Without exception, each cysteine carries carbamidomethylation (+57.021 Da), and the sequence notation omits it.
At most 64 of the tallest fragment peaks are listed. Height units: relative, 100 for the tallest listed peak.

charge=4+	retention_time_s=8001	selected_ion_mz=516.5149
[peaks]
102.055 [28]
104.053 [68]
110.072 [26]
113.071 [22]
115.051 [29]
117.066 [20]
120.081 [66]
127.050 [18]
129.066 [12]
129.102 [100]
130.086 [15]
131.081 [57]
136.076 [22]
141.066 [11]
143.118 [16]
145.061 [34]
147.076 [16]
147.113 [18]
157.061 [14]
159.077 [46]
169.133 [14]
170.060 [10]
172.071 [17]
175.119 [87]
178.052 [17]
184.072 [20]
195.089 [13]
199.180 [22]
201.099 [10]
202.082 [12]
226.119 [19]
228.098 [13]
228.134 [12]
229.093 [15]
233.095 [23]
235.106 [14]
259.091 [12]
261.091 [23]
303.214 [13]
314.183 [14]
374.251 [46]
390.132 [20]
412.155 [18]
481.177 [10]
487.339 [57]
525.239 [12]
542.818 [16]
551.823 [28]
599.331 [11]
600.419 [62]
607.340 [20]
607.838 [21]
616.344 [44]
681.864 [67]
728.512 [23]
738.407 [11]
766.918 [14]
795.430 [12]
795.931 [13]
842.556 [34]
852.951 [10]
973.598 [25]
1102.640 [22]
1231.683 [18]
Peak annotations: 175.119 -> y1, 104.053 -> imm M, 681.864 -> y11++, 600.419 -> y5, 131.081 -> a2, 487.339 -> y4, 374.251 -> y3, 159.077 -> b2, 616.344 -> y10++, 145.061 -> int SG, 842.556 -> y7, 115.051 -> int GG, 551.823 -> y9++, 102.055 -> imm E, 973.598 -> y8, 728.512 -> y6, 261.091 -> int ME, 233.095 -> int ME-CO, 1102.640 -> y9, 607.838 -> y10-H2O++ isotope, 184.072 -> int SGG-H2O, 117.066 -> int SG-CO, 607.340 -> y10-H2O++, 390.132 -> int MEE, 1231.683 -> y10, 127.050 -> int SG-H2O, 172.071 -> int GGG, 542.818 -> y9-H2O++, 229.093 -> int GGGG, 766.918 -> y13++, 795.931 -> y14++ isotope, 303.214 -> y2, 228.098 -> b3-H2O, 202.082 -> int SGG, 795.430 -> y14++, 259.091 -> int EE, 228.134 -> int GGL, 141.066 -> b2-H2O, 738.407 -> y12++
Plausible peptides:
1. ASSGGGGGGLMEEMNKLLAKR (99%)
Monoisotopic mass: 2062.0299 Da
Precursor error: +0.3 ppm
Explained intensity: 68%
Bond coverage: 15 of 20
From protein: Ena/VASP-like protein (EVL, Q9UI08)
Protein's organism: Homo sapiens
Observed mass: 2062.030 Da

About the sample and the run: The sample originates from Homo sapiens. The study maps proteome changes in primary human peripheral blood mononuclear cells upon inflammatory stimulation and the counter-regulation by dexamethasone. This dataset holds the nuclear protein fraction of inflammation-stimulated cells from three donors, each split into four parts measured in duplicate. Experimental condition: material: peripheral blood mononuclear cells; treatment: inflammatory stimulation; extract: nuclear proteins; method: Q Exactive LC-MS/MS. The proteins had been digested by trypsin. For these spectra the fragmentation method was HCD.